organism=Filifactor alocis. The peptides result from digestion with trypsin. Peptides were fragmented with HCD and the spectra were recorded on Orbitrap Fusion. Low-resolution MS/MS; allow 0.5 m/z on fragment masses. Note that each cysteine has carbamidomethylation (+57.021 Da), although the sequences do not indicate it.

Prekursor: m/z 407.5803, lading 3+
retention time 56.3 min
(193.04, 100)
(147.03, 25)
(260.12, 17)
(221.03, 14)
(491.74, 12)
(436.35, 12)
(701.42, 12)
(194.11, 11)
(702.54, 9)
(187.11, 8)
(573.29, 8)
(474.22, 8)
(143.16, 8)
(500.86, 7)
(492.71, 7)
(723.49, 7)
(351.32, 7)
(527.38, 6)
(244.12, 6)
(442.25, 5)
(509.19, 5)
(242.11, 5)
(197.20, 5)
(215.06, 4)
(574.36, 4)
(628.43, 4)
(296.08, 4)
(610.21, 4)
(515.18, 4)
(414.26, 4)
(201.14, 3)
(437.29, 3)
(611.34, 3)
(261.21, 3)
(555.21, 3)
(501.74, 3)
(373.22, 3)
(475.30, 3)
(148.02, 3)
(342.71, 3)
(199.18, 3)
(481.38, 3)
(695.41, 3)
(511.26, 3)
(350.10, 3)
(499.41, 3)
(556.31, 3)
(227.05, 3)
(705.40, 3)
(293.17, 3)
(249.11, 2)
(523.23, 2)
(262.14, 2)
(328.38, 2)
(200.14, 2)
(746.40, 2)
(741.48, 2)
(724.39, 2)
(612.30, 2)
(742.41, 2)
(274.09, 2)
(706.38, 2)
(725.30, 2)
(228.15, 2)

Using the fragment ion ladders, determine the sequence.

Charge 3+ and m/z 407.5803 put the neutral mass of the precursor at 1219.719 Da.

y fragments, read from the C-terminus, starting with one water and one proton (19.018):
y1 147.03: +128.01 = K/Q
y2 260.12: +113.09 = L/I
y3 373.22: +113.10 = L/I
y4 474.22: +101.00 = T
y5 573.29: +99.07 = V
y6 701.42: +128.13 = K/Q
Going from the last y ion to the whole peptide (MH+): 519.31 = unidentified residues

b series from the N-terminal end, starting value H+ (1.007):
b2 221.03: +220.02 = possibly G + Y (order not shown)
b3 350.10: +129.07 = E

The complement of y 701.42 lies 170.21 from b 350.10: possibly A + V, or G + L/I (order not shown)

The steps fix [220.02 Da]E[170.21 Da](K/Q)VTLL(K/Q), where a mass stands for residues that they leave open. Each L may be isoleucine.

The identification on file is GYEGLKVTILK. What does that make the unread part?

- GY: calculated 220.085, observed 220.02
- GL: calculated 170.106, observed 170.21
The peptide's calculated mass is 1219.718 Da.

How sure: confident, 99%
Assigned peaks:
y1 +K 147.03
y2 +L 260.12
y3 +I 373.22
y4 +T 474.22
y5 +V 573.29
y6 +K 701.42
y8^2 +GL 436.35
b2 +GY 221.03
b3 +E 350.10
y9-18^2 491.74
a2 193.04
y4 M+1 475.30